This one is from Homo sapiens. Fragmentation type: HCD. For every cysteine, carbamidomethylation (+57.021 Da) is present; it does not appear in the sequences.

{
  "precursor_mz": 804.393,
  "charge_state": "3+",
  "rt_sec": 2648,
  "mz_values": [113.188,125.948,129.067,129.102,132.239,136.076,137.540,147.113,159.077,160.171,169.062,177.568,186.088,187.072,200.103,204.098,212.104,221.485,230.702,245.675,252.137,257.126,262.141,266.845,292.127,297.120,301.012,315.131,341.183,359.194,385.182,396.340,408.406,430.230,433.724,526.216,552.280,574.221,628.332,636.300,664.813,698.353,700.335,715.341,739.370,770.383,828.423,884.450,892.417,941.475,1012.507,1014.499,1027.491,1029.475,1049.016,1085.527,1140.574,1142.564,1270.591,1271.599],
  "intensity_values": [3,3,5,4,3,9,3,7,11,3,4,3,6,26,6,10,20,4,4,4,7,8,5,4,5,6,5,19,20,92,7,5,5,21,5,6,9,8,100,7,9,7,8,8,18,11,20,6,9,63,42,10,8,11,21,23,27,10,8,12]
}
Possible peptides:
1. DAQPNPDKYLEGAAGQQPTAPDK | 99%
Mods: none | Molecular formula: C103H159N29O38 | Monoisotopic mass: 2410.1401 Da | Bond coverage: 14 of 22 | From protein: Sodium-dependent phosphate transport protein 2B (SLC34A2, O95436) | Position in protein: 9-31 | Taxon: Homo sapiens | Observed mass: 2410.157 Da | Order not fixed by the main ion series: D1-A2, P4-Y9, P18-T19
Identified fragments: 628.332 -> y6, 359.194 -> y3, 941.475 -> y9, 1012.507 -> y10, 1140.574 -> y12, 187.072 -> b2, 1049.016 -> y20 2+, 430.230 -> y4, 828.423 -> y16-H2O 2+, 341.183 -> y3-H2O, 212.104 -> int PN, 315.131 -> b3, 739.370 -> y7-NH3, 1271.599 -> b11, 159.077 -> a2, 1029.475 -> b9, 1142.564 -> b10, 136.076 -> Imm-Y, 664.813 -> b12 2+, 552.280 -> int PNPDK, 892.417 -> b17 2+, 700.335 -> b13 2+, 257.126 -> int QQ, 715.341 -> int PNPDKY, 385.182 -> int AGQQ, 636.300 -> b11 2+, 147.113 -> y1, 884.450 -> y8, 186.088 -> int GQ, 200.103 -> int AQ, 297.120 -> b3-H2O, 262.141 -> y2, 433.724 -> y8-H2O 2+, 129.067 -> int GA, 129.102 -> y1-H2O, 169.062 -> b2-H2O